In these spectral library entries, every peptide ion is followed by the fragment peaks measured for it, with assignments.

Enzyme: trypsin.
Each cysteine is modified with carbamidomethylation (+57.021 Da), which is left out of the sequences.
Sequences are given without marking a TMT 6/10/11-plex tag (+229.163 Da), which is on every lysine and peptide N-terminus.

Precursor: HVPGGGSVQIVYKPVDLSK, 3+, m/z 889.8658
110.071 9 immonium H
120.081 10
136.075 6 immonium Y
170.707 3
173.150 5
175.156 9
188.159 4
199.108 3
227.102 13
229.166 4
230.170 100 intact tag
248.180 12
269.124 6 int(PGGG)
326.170 6
338.144 5
339.233 19 a1
356.155 4 int(PGGGS)
366.225 3
367.228 94 b1
376.275 28 y1
402.222 9 b7-18^2
409.221 3
411.226 5 b7^2
433.293 4
437.214 5
438.303 13 a2
451.753 3 b8-18^2
463.307 8 y2
466.296 56 b2
490.317 6
504.770 4
521.327 4 int(YK)
524.789 11 b9^2
540.271 11
576.390 30 y3
583.282 11
606.364 4
622.898 5 y7^2
668.811 5
691.417 11 y4
696.365 7
704.430 5 y8^2
711.864 5
713.761 6
725.356 5
753.965 4 y9^2
795.436 6
805.367 7
832.473 4
842.393 4
846.887 11
855.892 18
872.517 4
887.537 51 y6
905.426 12
958.498 3
1018.480 5
1101.643 10 y17^2
1260.725 3 b11
1315.746 10
1407.854 8 y8
1506.922 5 y9
1745.249 4
2315.791 4
Match confidence: secure, 99%

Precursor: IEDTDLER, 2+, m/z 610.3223
112.087 8 immonium R-17
115.087 5
116.071 11
154.061 4
157.108 3 y1-18
158.092 15 y1-17
172.071 3
173.149 2
175.119 100 y1
175.156 4
178.053 2
188.159 6
199.071 2 int(DT-18)
201.123 2
215.139 5 int(LE-28)
217.082 3 int(DT)
226.118 3
227.102 2
230.170 58 intact tag
243.134 7 int(LE)
252.097 3
269.124 10
287.135 9 y2-17
304.161 6 y2
315.259 20 a1
332.108 2 int(DTD)
335.683 3
343.254 21 b1
382.208 6
400.218 6 y3-17
417.245 83 y3
443.140 3
444.301 4 a2
461.150 3 int(EDTD)
472.296 16 b2
515.245 3 y4-17
515.338 4
532.273 3 y4
574.235 2
587.323 46 b3
589.292 4
601.315 3 precursor-18^2
615.309 2 y5-18
633.319 44 y5
670.359 3 b4-18
688.370 8 b4
731.412 5
748.346 9 y6
759.368 3
785.387 3 b5-18
803.397 91 b5
848.402 2
859.377 2 y7-18
877.388 10 y7
888.487 3 a6
916.481 12 b6
990.472 4
1017.528 3
1044.484 5
1045.500 11
1047.492 3
1061.509 10
1062.510 20
1063.512 26
Match confidence: secure, 99%

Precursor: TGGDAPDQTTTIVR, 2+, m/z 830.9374
112.087 3 immonium R-17
116.071 3
142.098 4
158.092 6 y1-17
173.150 4
175.119 38 y1
175.156 10
178.053 8
185.092 6 int(PD-28)
185.165 3
188.160 6
213.087 8 int(PD)
214.635 9
230.113 8 int(QT)
230.170 44 intact tag
257.161 11 y2-17
274.188 6 y2
287.191 5
303.223 12 a1
331.217 16 b1
341.145 13 int(PDQ)
387.271 6 y3
388.240 7 b2
424.182 4
430.719 4
445.261 5 b3
463.271 4
488.306 7
527.754 8
536.760 11
560.287 100 b4
569.273 7
578.276 3
589.366 4 y5
603.329 4 a5
619.795 3
626.278 3
628.801 4
631.324 52 b5
690.413 3 y6
699.397 3
771.416 3
774.447 8
800.470 5
801.448 7 y7-17
808.924 13
818.472 56 y7
821.932 10 precursor-18^2
843.404 35 b7
916.472 3 y8-17
971.458 10 b8
1030.549 14 y9
1057.568 6
1072.506 4 b9
1101.588 46 y10
1256.593 5 b11-18
1273.635 3 y12
1274.606 3 b11
1330.657 11 y13
1431.699 6
1459.714 3
1486.728 5
1503.745 22
1506.752 10
Match confidence: secure, 99%

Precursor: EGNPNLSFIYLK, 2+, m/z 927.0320
120.081 8 immonium F
136.076 3 immonium Y
173.149 4
175.156 7
188.159 10
212.103 13
214.610 6
230.170 100 intact tag
248.180 3
325.186 4 int(PNL)
331.217 12 a1
348.191 3 int(LSF)
349.243 25
359.212 20 b1
376.275 37 y1
377.238 62
416.233 13 b2
485.254 6
489.359 18 y2
496.311 19
502.281 21 a3
513.247 3 b3-17
524.306 66
530.276 42 b3
567.348 11
595.342 63
627.327 6 b4
652.363 3
652.421 24 y3
654.378 15
664.364 25
682.374 93
713.379 4 a5
735.436 6
741.370 16 b5
753.448 22
763.432 21
765.506 8 y4
781.442 36
826.460 8 a6
852.479 20
854.455 7 b6
855.456 8 b6 isotope
909.500 4
912.574 5 y5
913.577 6
919.022 5
923.477 4 b7-18
924.476 5
941.486 8 b7
942.489 8 b7 isotope
999.604 6 y6
1000.608 8
1061.562 5
1071.542 4
1088.553 6 b8
1089.558 7 b8 isotope
1113.696 3
1201.643 4 b9
1202.642 7
1323.784 4 y9
1324.787 8
1365.698 3
1696.925 4
Match confidence: secure, 99%

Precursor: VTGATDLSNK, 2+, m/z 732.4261
110.071 3
158.093 2
160.042 2
173.149 2
175.119 3
175.156 5
178.053 5
185.092 2
186.152 2
188.159 7
210.025 4
230.170 100 intact tag
248.180 8
260.041 2
301.243 27 a1
313.243 3
329.216 2
329.238 31 b1
376.275 23 y1
386.260 4
400.257 2
402.291 3 a2
430.285 11 b2
448.243 3
473.292 2 y2-17
487.307 9 b3
490.318 13 y2
526.301 2
530.349 6 a4
546.381 3
558.344 10 b4
577.350 18 y3
583.814 3
612.324 3
617.417 8
659.389 4 b5
671.861 3
685.856 4
690.433 25 y4
710.412 5
715.409 2
721.375 4
723.422 4 precursor-18^2
723.923 5 precursor-18^2 isotope
756.408 2 b6-18
774.418 37 b6
805.461 6 y5
887.503 7 b7
906.510 7 y6
946.539 2 a8
974.528 4 b8
977.541 3 y7
1034.569 7 y8
1088.573 3 b9
1089.562 4
1106.587 2
1117.601 2 y9-18
1135.614 16 y9
1234.679 3
1288.700 2
1289.704 4
1305.715 7
1306.720 12
1307.721 19
Match confidence: secure, 99%

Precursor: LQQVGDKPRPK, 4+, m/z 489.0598
110.072 24
136.076 8
175.119 10
175.156 5
178.053 8
188.160 6
198.631 10
220.150 6
230.170 100 intact tag
236.160 4
237.134 5
237.168 5 y2^2
248.181 22
253.165 9
270.192 11
288.203 19
295.202 9
306.212 5
315.258 9 a1
317.202 5
343.254 18 b1
360.280 6
361.583 5
361.918 79 y5^3
363.745 14 y4^2
376.275 46 y1
407.200 4
463.310 7
463.811 15
464.312 15
471.312 36 b2
472.310 17
473.290 5 int(DK)
473.327 42 y2
484.804 5 precursor-17^4
485.054 5 precursor-17^4 isotope
485.305 5 precursor-17^4 2nd isotope
494.304 5 b9^3
527.816 9
530.313 5 int(GDK)
531.657 4
531.989 8
532.658 11
533.861 9 y5-17^2
537.663 7 y10^3
542.373 16 y5^2
547.291 6
571.375 5 a3
572.361 5
575.357 7
593.694 8
599.035 15
599.370 64 b3
612.404 4 y3-17
614.376 7 b7^2
619.884 11 y7-17^2
628.397 15 y7^2
654.361 5
654.861 6
677.937 7 y8^2
811.477 4
819.988 13
822.994 5
870.488 27 b6
Match confidence: secure, 99%